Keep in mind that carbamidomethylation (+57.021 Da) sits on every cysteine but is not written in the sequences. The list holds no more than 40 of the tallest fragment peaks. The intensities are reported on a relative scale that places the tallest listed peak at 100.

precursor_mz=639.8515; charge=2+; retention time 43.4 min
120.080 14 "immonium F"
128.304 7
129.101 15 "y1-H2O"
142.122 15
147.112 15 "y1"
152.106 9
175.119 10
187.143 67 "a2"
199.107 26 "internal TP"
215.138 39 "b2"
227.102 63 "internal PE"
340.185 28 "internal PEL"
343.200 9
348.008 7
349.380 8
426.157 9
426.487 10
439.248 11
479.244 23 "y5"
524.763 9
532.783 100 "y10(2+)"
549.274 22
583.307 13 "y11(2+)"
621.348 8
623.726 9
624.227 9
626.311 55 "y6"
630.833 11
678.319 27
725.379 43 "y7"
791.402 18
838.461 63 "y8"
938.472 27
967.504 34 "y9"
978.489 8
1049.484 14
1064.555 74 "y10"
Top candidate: LTPELVFASSSK
Confidence in the match: 99%
Competing matches: none
PTMs: none
Molecular formula: C58H95N13O19
Calculated monoisotopic mass: 1277.6867 Da
Mass error: +1.4 ppm
Explained intensity: 72%
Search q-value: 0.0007
Protein match: Non-structural maintenance of chromosomes element 4 (nse-4, Q9XTV3)
Residues: 198-209
Observed mass: 1277.688 Da
Order not shown by the fragments: A8-S11

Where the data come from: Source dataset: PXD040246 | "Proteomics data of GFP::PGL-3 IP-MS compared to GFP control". This one is from Caenorhabditis elegans. Recorded for this sample: material: embryos; treatment: heat stress (26 °C); extract: GFP-Trap immunoprecipitation. The peptides result from digestion with trypsin. Data were collected with HCD fragmentation on Orbitrap Exploris 480.